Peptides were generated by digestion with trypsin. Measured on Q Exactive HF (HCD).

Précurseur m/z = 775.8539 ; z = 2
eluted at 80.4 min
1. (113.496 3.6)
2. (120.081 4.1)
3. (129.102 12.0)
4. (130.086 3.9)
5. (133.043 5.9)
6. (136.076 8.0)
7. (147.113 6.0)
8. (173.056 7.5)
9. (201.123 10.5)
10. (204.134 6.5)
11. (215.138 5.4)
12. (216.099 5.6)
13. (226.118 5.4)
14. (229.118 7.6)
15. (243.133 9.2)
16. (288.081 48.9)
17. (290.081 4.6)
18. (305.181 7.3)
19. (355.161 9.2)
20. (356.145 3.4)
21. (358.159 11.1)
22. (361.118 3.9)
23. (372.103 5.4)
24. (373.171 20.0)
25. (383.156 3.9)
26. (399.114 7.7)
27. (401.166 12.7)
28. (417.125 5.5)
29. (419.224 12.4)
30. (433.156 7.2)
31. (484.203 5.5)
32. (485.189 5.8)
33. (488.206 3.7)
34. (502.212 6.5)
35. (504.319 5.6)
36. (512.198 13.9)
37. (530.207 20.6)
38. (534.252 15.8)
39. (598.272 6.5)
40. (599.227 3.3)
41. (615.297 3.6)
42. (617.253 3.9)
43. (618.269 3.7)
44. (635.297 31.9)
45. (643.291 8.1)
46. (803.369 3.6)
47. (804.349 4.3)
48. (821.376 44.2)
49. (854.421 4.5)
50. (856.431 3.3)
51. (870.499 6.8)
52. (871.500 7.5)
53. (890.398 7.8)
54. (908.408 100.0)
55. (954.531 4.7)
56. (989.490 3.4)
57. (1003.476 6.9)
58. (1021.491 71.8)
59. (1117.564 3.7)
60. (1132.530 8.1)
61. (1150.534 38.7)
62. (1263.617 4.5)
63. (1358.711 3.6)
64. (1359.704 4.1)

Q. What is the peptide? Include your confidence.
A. GDDLELSWTDNTGK
Confidence: 0.99
Also possible: none found

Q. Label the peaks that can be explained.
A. 129.102 y(1)-H2O+, 130.086 y(1)-NH3+, 147.113 y(1)+, 173.056 b(2)+, 201.123 int LS, 204.134 y(2)+, 215.138 int LE-CO, 216.099 int NT, 229.118 int DL, 243.133 int LE, 288.081 b(3)+, 305.181 y(3)+, 358.159 int DLE, 373.171 a(4)+, 383.156 b(4)-H2O+, 401.166 b(4)+, 419.224 y(4)+, 502.212 a(5)+, 512.198 b(5)-H2O+, 530.207 b(5)+, 534.252 y(5)+, 615.297 a(6)+, 618.269 y(6)-NH3+, 635.297 y(6)+, 643.291 b(6)+, 803.369 y(7)-H2O+, 804.349 y(7)-NH3+, 821.376 y(7)+, 890.398 y(8)-H2O+, 908.408 y(8)+, 1003.476 y(9)-H2O+, 1021.491 y(9)+, 1132.530 y(10)-H2O+, 1150.534 y(10)+, 1263.617 y(11)+

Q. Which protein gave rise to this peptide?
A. Thiosulfate oxidation carrier complex protein SoxZ (soxZ, A0A9E4U2B4, Candidatus Thiodiazotropha), residues 82 to 95.

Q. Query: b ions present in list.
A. b2, b3, b4, b5 and b6.